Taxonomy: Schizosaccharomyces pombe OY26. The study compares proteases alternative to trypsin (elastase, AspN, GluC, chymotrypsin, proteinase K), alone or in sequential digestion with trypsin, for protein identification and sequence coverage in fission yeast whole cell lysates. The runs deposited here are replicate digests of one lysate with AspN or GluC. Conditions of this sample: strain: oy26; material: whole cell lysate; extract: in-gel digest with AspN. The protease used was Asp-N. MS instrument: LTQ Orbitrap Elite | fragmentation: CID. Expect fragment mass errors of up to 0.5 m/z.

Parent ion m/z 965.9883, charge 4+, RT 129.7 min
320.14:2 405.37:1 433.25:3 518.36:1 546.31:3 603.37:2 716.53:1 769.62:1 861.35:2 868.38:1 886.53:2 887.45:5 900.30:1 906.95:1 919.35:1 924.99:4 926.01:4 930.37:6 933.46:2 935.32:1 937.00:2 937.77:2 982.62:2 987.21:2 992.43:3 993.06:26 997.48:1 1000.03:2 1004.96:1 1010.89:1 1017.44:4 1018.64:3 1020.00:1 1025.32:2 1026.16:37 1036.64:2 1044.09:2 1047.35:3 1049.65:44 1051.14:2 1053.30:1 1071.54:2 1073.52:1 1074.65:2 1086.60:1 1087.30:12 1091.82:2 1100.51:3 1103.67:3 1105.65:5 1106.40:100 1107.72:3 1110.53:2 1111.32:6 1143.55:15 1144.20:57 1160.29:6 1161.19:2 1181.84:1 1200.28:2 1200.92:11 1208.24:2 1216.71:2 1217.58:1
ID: DFGLIGLAVMGQNLILNGADKGFTVC(cam)C(cam)YNRTTSRV (prob. 0.99)
Modifications: carbamidomethylation on C26 and carbamidomethylation on C27 | Error: +1.8 ppm | Explained intensity: 23% | Backbone bonds with an ion: 10 of 34 | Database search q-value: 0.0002 | Organism: Schizosaccharomyces pombe
Peak annotations:
- y28+++, 1049.65
- y31+++, 1143.55
- y29+++, 1087.30
- y20++, 1160.29
- b10, 1017.44
- y15++, 924.99
- y19++, 1103.67
- b4, 433.25
- b3, 320.14
- b9, 886.53
- y21++, 1216.71